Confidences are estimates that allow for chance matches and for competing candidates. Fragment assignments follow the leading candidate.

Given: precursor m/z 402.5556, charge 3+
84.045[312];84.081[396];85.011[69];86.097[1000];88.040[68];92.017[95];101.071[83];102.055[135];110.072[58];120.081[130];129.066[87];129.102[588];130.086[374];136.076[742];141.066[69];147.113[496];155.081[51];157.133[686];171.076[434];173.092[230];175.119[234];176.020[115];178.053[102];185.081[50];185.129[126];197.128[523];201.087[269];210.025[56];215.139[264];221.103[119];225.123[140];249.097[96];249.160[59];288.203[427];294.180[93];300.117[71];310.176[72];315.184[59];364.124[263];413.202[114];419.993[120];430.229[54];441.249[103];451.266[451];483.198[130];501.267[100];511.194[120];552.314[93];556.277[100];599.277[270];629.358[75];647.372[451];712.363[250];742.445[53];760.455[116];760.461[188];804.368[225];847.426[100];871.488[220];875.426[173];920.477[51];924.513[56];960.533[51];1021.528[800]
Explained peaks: 147.113 -> y1, 310.176 -> y2, 920.477 -> y7, 1021.528 -> y8, 185.129 -> b2, 129.102 -> y1-H2O, 130.086 -> y1-NH3, 157.133 -> a2, 84.045 -> Imm-E-H2O, 84.081 -> Imm-K-NH3, 86.097 -> Imm-L/I, 88.040 -> Imm-D, 102.055 -> Imm-E, 136.076 -> Imm-Y
Assignment: AITERPDLYK
How sure: 90%
Molecular formula: C54H88N14O17
Calculated monoisotopic mass: 1204.6452 Da
Error: -0.2 ppm
Backbone bonds with an ion: 4 of 9
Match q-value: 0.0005
Stretches of unproven order: A1-I2, E4-L8

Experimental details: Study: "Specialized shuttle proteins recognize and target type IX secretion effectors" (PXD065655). Sample organism: Flavobacterium johnsoniae. Recorded for this sample: strain: CJ1827 (streptomycin-resistant derivative of ATCC 17061); material: cell lysate; medium: Casitone Yeast Extract (CYE); extract: anti-GFP co-immunoprecipitation after DSSO cross-linking. The proteins underwent trypsin digestion. Acquisition was done on Q Exactive Plus. Multiply charged fragments may be listed at their singly charged m/z, since the data were charge-deconvoluted.